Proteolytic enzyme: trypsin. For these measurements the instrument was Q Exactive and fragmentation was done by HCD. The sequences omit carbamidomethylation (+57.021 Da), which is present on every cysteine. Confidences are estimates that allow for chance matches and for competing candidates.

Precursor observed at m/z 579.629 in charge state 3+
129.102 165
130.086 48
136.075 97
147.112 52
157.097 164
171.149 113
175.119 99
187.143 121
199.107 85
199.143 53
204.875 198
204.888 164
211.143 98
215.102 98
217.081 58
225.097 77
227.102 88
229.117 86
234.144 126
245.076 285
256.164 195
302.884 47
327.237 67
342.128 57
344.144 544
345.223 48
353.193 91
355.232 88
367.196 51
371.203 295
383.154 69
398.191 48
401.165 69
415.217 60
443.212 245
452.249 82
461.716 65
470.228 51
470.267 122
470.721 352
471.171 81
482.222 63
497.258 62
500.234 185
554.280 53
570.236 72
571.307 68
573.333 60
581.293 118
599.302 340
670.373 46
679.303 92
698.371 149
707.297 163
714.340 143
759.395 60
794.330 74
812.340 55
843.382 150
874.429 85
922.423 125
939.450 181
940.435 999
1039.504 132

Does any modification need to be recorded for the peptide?
Yes, list deamidation on Q12.

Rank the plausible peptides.
VGVVDEVVPEDQ[Deamidated]VHSK (highly likely, 95%)

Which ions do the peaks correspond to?
940.435 = y8, 344.144 = int VDE, 470.721 = y8++, 599.302 = b6, 371.203 = y3, 245.076 = int DE, 443.212 = int VVDE, 256.164 = b3, 129.102 = a2, 157.097 = b2, 707.297 = int PEDQ[Deamidated]VH, 843.382 = y7, 698.371 = b7, 714.340 = y6, 1039.504 = y9, 234.144 = y2, 922.423 = y8-H2O, 581.293 = b6-H2O, 171.149 = int VV-CO, 215.102 = int VD, 353.193 = y3-H2O, 355.232 = b4, 227.102 = int PE, 229.117 = int EV, 199.107 = int PE-CO, 452.249 = b5-H2O, 471.171 = int PEDQ[Deamidated], 225.097 = int HS, 570.236 = int PEDQ[Deamidated]V, 571.307 = a6, 327.237 = a4, 461.716 = y8-H2O++, 217.081 = int DE-CO, 342.128 = int PED, 199.143 = int VV, 147.112 = y1, 130.086 = y1-NH3, 670.373 = a7

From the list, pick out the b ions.
b2, b3, b4, b6 and b7.

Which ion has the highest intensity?
Ion: y8. m/z: 940.435. Corresponds to the last 8 residues (PEDQVHSK), charge 1+.

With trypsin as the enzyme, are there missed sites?
None present.

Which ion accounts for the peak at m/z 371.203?
Ion: y3. m/z: 371.203. Corresponds to the last 3 residues (HSK), charge 1+.